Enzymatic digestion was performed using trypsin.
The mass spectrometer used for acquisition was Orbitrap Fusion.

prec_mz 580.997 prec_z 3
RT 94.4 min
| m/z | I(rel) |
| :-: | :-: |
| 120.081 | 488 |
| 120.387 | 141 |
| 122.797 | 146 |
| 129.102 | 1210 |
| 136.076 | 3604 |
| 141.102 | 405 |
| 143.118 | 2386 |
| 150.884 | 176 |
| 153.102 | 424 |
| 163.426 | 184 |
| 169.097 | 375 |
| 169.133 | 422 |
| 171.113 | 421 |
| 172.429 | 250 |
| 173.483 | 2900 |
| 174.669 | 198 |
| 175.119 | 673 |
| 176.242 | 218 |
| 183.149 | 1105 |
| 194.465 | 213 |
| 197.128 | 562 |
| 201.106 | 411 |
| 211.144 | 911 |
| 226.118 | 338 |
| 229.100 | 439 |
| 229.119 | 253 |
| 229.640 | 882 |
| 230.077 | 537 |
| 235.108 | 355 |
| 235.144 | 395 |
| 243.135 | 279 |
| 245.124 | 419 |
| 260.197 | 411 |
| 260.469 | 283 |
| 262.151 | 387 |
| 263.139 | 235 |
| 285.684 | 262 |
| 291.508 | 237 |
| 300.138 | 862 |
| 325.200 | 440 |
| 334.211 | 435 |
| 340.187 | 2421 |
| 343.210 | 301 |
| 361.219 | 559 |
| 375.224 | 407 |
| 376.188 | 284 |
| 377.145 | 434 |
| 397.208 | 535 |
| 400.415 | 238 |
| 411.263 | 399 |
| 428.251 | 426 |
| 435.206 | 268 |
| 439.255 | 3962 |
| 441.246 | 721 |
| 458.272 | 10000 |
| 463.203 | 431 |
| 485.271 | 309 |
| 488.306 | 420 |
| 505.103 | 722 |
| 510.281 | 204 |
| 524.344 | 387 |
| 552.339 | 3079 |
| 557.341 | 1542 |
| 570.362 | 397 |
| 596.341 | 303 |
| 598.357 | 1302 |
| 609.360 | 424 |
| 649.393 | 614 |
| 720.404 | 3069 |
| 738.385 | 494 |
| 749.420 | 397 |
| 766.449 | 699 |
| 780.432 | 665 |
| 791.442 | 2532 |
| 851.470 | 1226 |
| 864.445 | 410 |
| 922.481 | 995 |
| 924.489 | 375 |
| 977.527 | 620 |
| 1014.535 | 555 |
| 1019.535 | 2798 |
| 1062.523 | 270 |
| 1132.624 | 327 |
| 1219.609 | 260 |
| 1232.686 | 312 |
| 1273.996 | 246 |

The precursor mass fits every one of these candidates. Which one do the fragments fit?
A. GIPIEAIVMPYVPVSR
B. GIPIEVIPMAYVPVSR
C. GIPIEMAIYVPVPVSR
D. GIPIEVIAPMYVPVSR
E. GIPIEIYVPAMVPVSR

Candidate B. Matches (b and y ions) = 8 for A, 13 for B, 7 for C, 11 for D and 7 for E.

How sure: confident
Matched peaks: 136.076 = Y immonium; 143.118 = a2; 153.102 = b2-H2O; 169.133 = internal-VP-CO; 171.113 = b2; 175.119 = y1; 183.149 = internal-IP-CO; 197.128 = internal-VP; 201.106 = internal-PM-CO; 211.144 = internal-IP; 229.100 = internal-PM; 229.119 = internal-EV; 229.640 = y4++; 235.108 = internal-AY; 235.144 = internal-YV-CO; 243.135 = internal-IE; 245.124 = y2-NH3; 262.151 = y2; 263.139 = internal-YV; 300.138 = internal-PMA; 340.187 = internal-PIE; 343.210 = y3-H2O; 361.219 = y3; 439.255 = internal-PIEV; 441.246 = y4-NH3; 458.272 = y4; 463.203 = internal-PMAY; 552.339 = internal-PIEVI; 557.341 = y5; 609.360 = b6; 649.393 = internal-PIEVIP; 720.404 = y6; 791.442 = y7; 922.481 = y8; 1019.535 = y9; 1132.624 = y10